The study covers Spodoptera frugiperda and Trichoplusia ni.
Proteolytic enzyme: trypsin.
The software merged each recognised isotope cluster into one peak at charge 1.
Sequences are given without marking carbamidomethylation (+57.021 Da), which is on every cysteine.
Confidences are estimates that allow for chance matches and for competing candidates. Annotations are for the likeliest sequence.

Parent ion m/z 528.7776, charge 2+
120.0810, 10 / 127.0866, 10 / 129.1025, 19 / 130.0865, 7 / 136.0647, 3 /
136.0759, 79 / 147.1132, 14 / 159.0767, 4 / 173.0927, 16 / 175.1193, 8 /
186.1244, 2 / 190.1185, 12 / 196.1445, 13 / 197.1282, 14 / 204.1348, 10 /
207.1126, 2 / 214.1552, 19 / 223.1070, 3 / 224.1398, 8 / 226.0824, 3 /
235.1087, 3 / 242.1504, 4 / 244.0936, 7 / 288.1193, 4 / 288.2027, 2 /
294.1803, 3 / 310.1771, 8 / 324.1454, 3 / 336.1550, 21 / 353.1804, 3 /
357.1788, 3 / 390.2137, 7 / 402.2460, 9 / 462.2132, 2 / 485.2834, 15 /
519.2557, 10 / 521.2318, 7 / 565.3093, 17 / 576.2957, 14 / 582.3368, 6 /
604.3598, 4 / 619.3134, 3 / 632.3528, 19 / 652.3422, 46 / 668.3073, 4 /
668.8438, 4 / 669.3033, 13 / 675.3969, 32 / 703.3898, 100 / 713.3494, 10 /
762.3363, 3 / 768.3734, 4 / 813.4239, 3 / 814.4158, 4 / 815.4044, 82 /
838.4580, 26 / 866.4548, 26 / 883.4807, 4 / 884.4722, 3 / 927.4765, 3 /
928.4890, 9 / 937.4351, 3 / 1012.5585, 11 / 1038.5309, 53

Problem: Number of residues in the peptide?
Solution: The peptide has 8 residues.

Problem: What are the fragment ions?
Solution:
136.0759: Y immonium
175.1193: y1+
214.1552: a2+
224.1398: b2-H2O+
242.1504: b2+
288.2027: y2+
402.2460: y3+
565.3093: y4+
652.3422: y5+
815.4044: y6+
928.4890: y7+

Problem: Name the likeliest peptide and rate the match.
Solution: QLYSYNIR
Conf.: 99%

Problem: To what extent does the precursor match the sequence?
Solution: Calculated m/z: 528.7773; error: +0.6 ppm.

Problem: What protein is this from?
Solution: Tubulin-specific chaperone cofactor E-like protein isoform X1 (LOC118267462, A0A9R0D240, Spodoptera frugiperda), residues 436 to 443; the same sequence is also encoded elsewhere (other genes: 1).

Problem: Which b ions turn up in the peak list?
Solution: b2.